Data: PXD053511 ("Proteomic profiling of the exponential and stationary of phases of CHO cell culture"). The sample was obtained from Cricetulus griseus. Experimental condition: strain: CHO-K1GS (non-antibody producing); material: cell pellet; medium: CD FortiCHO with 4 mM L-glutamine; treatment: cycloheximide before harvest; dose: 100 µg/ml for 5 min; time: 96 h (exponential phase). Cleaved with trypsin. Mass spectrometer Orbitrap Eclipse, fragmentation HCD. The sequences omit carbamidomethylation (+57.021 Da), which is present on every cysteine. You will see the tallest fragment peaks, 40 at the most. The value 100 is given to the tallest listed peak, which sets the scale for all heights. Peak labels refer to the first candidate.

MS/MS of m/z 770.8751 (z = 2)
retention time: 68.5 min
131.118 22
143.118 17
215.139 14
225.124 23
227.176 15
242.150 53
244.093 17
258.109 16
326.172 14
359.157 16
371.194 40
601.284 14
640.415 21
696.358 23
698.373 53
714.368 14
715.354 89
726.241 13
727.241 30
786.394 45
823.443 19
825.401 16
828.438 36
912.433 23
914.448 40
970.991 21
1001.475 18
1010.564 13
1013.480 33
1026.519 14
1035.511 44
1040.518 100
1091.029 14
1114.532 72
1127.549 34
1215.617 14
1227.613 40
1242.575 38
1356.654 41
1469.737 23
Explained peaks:
143.118	a2
326.172	int PDL
715.354	y5
828.438	y6
1040.518	y8
1127.549	y9
1242.575	y10
Putative peptide: GLQDSPDLPWQER (confidence 0.90)
PTMs: none; Formula: C67H101N19O23; Theoretical neutral mass: 1539.7318 Da; Matched intensity: 27%; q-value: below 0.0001; Observed mass: 1539.736 Da
Apparently also in the isolation window: IQEITEQLEITTSEYEKEK (3+), giving b2 242.150, b3 371.194, y5 696.358, b6 714.368, y6 825.401, y7 912.433, y8 1013.480, y9 1114.532, y10 1227.613, y11 1356.654, y12 1469.737